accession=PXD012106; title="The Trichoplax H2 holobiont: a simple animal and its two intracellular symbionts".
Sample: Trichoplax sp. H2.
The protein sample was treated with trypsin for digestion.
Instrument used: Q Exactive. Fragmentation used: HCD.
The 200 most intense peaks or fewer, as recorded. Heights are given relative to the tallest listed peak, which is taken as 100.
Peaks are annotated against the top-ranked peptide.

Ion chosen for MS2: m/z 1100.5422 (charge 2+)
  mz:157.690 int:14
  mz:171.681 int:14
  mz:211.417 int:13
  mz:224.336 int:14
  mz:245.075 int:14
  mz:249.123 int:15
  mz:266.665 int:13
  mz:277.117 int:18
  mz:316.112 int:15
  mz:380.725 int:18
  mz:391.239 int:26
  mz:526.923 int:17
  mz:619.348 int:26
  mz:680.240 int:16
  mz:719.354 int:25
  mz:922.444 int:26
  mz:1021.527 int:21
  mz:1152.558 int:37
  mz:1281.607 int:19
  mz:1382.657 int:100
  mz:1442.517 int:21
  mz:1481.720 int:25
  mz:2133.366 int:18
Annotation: 391.239 -> y3; 619.348 -> y5; 922.444 -> y8; 1021.527 -> y9; 1152.558 -> y10; 1281.607 -> y11; 1382.657 -> y12; 1481.720 -> y13; 719.354 -> b6; 249.123 -> int TF; 277.117 -> int FE
Top candidate: VTFEELVTEMVTSDVELMK - 90%
PTMs: none | Mass error: +0.4 ppm | Intensity explained: 65% | Bonds covered: 8 of 18 | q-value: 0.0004 | Residues whose order the peaks leave open: V1-L6, T12-D14, V15-E16, L17-K19